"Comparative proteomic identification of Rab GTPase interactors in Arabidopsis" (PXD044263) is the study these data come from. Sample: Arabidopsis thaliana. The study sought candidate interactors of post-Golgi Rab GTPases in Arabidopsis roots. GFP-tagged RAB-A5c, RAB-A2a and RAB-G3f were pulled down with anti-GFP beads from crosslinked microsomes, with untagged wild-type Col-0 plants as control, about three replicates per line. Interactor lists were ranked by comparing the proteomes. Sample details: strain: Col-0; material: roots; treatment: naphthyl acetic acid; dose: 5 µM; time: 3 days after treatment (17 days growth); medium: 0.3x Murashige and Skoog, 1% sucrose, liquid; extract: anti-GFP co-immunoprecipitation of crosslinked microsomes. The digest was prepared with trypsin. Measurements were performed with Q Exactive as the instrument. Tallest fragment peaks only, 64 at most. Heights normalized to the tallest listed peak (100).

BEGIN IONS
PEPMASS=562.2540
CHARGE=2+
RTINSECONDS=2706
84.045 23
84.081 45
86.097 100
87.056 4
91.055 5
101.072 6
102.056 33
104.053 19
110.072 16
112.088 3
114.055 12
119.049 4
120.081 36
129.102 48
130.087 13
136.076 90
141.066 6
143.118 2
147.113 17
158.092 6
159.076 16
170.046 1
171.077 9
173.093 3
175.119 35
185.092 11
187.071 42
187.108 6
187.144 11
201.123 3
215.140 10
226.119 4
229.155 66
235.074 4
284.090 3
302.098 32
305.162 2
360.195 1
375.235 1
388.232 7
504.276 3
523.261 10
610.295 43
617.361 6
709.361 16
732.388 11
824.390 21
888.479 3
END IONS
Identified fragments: y1 +R 175.119, y4 +SNF 523.261, y5 +S 610.295, y6 +V 709.361, y7 +D 824.390, b1 +(+42.01)-A 114.055, b2 +G 171.077, y1-NH3 158.092, y2-NH3 305.162, internal-GED-H2O 284.090, internal-GED 302.098, E-H2O immonium 84.045, N immonium 87.056, E immonium 102.056, R-NH3 immonium 112.088, F immonium 120.081
Peptide: (+42.01)-AGEDVSSNFR
Chance of being right: 0.99
Modified residues: acetylation on the N-terminus | Elemental formula: C46H70N14O19 | Monoisotopic mass: 1122.4942 Da | Error: -0.6 ppm | Explained intensity: 33% | Bond coverage: 7 of 9